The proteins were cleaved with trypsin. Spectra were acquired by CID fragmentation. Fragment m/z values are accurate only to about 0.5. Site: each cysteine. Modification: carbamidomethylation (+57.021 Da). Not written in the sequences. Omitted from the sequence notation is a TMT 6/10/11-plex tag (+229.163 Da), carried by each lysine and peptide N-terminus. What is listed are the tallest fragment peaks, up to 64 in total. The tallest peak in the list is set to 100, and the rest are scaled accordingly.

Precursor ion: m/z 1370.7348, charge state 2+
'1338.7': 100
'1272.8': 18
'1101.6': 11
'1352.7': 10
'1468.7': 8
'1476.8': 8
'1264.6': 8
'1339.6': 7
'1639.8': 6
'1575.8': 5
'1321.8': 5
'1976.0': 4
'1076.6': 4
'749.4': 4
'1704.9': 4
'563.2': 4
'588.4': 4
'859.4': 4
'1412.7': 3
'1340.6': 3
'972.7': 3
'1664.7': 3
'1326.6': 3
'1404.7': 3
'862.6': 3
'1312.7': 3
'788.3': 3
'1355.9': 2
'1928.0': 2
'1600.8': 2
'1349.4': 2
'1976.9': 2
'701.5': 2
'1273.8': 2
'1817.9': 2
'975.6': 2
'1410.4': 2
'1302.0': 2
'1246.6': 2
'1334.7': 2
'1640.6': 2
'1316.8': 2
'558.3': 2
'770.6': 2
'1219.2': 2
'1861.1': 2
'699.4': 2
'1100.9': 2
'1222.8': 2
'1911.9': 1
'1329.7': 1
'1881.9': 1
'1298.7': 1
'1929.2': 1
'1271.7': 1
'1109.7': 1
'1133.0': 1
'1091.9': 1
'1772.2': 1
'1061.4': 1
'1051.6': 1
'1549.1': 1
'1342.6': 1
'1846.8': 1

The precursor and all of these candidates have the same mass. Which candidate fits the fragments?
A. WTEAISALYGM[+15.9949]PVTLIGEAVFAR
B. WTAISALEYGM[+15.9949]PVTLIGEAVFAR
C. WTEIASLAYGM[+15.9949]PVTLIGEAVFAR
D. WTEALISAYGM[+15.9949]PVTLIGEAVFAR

WTAISALEYGM[+15.9949]PVTLIGEAVFAR, option B. Matched fragment ions of the b and y series: 14 for A, 19 for B, 14 for C and 14 for D.

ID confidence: firm, 99%
Ions assigned: {"y5": 563.2, "y7": 749.4, "b5": 788.3, "b6": 859.4, "y8": 862.6, "b7": 972.7, "y9": 975.6, "y10": 1076.6, "b8": 1101.6, "b9": 1264.6, "y12": 1272.8, "y12 isotope": 1273.8, "b10": 1321.8, "b11": 1468.7, "y14": 1476.8, "y15": 1639.8, "y15 isotope": 1640.6, "b13": 1664.7}